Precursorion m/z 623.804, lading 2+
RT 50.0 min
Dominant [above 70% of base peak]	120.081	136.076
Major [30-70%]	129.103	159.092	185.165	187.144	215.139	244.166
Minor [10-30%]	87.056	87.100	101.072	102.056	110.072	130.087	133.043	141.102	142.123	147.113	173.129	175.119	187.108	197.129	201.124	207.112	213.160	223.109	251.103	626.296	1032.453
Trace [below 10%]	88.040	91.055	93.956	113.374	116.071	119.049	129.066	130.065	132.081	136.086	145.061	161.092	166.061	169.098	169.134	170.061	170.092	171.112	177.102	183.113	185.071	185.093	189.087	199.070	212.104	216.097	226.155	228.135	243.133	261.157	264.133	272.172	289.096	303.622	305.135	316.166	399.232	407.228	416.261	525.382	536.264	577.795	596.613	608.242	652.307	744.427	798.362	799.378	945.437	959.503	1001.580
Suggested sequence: ITSFFDEYPK
Certainty: almost certain
Modifications: none | Calculated monoisotopic mass: 1245.5918 Da | Bond coverage: 7 of 9 | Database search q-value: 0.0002 | Order not shown by the fragments: I1-T2, F5-D6
Assigned peaks: 88.040 is Imm-D, 102.056 is Imm-E, 120.081 is Imm-F, 129.103 is y1-H2O, 130.087 is y1-NH3, 136.076 is Imm-Y, 147.113 is y1, 187.144 is a2, 197.129 is b2-H2O, 215.139 is b2, 226.155 is y2-H2O, 244.166 is y2, 407.228 is y3, 536.264 is y4, 798.362 is y6, 945.437 is y7, 1032.453 is y8

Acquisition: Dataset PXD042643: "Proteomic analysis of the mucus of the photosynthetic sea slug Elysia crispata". Source organism: Elysia crispata. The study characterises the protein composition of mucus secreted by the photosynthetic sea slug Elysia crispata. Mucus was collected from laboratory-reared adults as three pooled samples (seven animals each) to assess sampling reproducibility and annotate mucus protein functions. Experimental condition: material: mucus; time: adult. The protease used was trypsin. Spectra from Q Exactive, fragmentation method HCD.